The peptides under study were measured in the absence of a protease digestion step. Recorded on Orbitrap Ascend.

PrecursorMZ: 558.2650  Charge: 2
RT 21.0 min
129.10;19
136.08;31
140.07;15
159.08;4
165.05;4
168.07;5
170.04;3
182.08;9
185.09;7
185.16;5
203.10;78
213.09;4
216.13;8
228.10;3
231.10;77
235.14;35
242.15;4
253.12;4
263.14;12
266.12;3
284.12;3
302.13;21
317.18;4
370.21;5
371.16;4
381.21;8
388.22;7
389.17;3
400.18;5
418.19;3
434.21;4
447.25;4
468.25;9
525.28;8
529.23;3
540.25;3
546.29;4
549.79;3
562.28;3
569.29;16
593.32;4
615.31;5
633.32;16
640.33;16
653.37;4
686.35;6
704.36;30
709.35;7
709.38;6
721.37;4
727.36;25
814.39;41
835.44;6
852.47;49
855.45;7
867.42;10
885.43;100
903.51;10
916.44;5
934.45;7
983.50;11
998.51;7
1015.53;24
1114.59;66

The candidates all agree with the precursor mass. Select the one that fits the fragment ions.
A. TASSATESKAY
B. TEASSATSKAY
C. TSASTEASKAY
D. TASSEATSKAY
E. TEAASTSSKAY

Which one? B, TEASSATSKAY. Match counts for b and y ions: 6 for A, 13 for B, 5 for C, 7 for D and 9 for E.

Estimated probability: 0.99
What each peak is:
| m/z | ion |
|---|---|
| 182.08 | y1 |
| 253.12 | y2 |
| 381.21 | y3 |
| 468.25 | y4 |
| 569.29 | y5 |
| 640.33 | y6 |
| 727.36 | y7 |
| 814.39 | y8 |
| 885.43 | y9 |
| 231.10 | b2 |
| 302.13 | b3 |
| 389.17 | b4 |
| 934.45 | b10 |
| 709.35 | y7-18 |
| 867.42 | y9-18 |
| 434.21 | y9-18^2 |
| 213.09 | b2-18 |
| 284.12 | b3-18 |
| 371.16 | b4-18 |
| 529.23 | b6-18 |
| 916.44 | b10-18 |
| 203.10 | a2 |
| 159.08 | internal-AS |
| 216.13 | internal-SK |
| 317.18 | internal-TSK |
| 136.08 | imm. Y |
Looks chimeric with: VYAQKHQQL (2+), giving b2 263.14, y3 388.22, y4 525.28, y5 653.37, y7 852.47, b7 855.45, b8 983.50, y8 1015.53